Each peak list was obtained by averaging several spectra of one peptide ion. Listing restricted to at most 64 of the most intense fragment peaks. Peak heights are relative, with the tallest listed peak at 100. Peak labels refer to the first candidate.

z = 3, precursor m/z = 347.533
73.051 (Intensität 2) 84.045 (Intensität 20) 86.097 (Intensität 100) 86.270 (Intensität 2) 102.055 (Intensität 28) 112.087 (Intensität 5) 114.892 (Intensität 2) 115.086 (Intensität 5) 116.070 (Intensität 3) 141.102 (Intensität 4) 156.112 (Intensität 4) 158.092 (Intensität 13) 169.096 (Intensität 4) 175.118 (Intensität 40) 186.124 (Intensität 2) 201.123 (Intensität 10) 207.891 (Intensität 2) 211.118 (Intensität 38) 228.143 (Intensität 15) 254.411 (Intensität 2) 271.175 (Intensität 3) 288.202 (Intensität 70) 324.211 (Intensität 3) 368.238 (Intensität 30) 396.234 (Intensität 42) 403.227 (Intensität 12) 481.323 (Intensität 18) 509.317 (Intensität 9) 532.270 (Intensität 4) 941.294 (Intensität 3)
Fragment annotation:
| m/z | ion |
|---|---|
| 175.12 | y1 |
| 288.20 | y2 |
| 403.23 | y3 |
| 532.27 | y4 |
| 228.14 | b2 |
| 396.23 | b4 |
| 509.32 | b5 |
| 158.09 | y1-NH3 |
| 271.18 | y2-NH3 |
| 211.12 | b2-NH3 |
| 368.24 | a4 |
| 481.32 | a5 |
| 141.10 | int(PA-CO) |
| 169.10 | int(PA) |
| 84.05 | Imm-E-H2O |
| 86.10 | Imm-L/I |
| 102.06 | Imm-E |
| 112.09 | Imm-R-NH3 |
Putative peptide: ARPALEDLR
Est. probability: 0.90
Modified residues: none
Theoretical neutral mass: 1039.5774 Da
Intensity explained: 92%
Bonds covered: 6 of 8
Residues whose order the peaks leave open: A1-R2, P3-A4

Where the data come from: Taxonomy: Mus musculus. Ions fragmented via HCD.